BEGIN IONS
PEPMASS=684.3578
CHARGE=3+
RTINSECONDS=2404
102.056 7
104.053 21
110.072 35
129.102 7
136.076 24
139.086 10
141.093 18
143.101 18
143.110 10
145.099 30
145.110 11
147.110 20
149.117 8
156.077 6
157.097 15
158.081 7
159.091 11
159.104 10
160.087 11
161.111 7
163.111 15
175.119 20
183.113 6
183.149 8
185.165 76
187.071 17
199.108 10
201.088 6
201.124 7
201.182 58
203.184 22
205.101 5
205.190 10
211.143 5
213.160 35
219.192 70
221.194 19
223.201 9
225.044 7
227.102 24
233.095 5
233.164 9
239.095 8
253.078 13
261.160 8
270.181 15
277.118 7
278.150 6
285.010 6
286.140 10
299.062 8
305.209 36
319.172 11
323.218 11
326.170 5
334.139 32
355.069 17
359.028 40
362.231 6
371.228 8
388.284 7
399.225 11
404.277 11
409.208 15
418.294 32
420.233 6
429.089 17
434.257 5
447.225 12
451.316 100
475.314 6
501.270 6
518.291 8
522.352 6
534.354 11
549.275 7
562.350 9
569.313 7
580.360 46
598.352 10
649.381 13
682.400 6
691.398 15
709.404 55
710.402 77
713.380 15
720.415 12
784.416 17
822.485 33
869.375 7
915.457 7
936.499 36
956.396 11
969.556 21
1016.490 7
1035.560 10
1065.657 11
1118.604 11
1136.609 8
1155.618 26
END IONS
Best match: (itraq8)-LYEPEVTMADM(ox)K(itraq8), firm
Molecular formula: C76[13C]14H147N19[15N]2O28S2 | Calculated monoisotopic mass: 2050.0576 Da | Precursor error: -2.9 ppm | Share of listed intensity explained: 25% | Bond coverage: 9 of 11 | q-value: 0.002 | Protein match: vesicle-fusing ATPase (C7M84_015803, A0A3R7PBU3) | Position in protein: 397-408 | Neutral mass: 2050.052 Da
What each peak is: 102.06 (immonium E), 104.05 (immonium M), 136.08 (immonium Y), 326.17 (int(PEV)), 418.29 (b1), 451.32 (y1), 534.35 (y2-CH4SO), 598.35 (y2), 649.38 (y3-CH4SO), 682.40 (a3), 710.40 (b3), 713.38 (y3), 720.42 (y4-CH4SO), 784.42 (y4), 915.46 (y5), 936.50 (b5), 1016.49 (y6), 1035.56 (b6), 1118.60 (b7-H2O), 1136.61 (b7)

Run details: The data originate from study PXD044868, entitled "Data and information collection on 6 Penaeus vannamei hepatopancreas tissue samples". Sample source (organism): Penaeus vannamei. Enzyme used for proteolysis: trypsin. The instrument in this experiment was Q Exactive HF.